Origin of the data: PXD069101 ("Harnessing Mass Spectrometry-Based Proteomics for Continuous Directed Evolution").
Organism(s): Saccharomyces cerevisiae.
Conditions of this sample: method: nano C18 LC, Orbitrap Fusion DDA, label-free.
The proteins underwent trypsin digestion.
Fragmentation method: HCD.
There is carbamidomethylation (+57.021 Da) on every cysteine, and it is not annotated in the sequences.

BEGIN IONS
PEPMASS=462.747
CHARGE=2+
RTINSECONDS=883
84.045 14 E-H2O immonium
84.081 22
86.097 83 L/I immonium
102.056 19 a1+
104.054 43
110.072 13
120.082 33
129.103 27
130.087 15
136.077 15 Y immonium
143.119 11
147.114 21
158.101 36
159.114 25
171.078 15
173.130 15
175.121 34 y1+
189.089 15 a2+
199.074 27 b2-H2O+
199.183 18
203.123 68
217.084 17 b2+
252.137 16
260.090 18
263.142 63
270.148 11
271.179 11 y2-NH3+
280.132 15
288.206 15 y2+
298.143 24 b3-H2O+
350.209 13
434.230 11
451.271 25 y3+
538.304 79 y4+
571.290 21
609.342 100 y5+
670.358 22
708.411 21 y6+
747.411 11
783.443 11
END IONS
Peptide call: ESVASYLR
Estimated probability: 0.99
Molecular formula: C40H65N11O14
Calculated mass: 923.4712 Da
Bond coverage: 6 of 7
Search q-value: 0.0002
Organism: Saccharomyces cerevisiae
Residues whose order the peaks leave open: E1-S2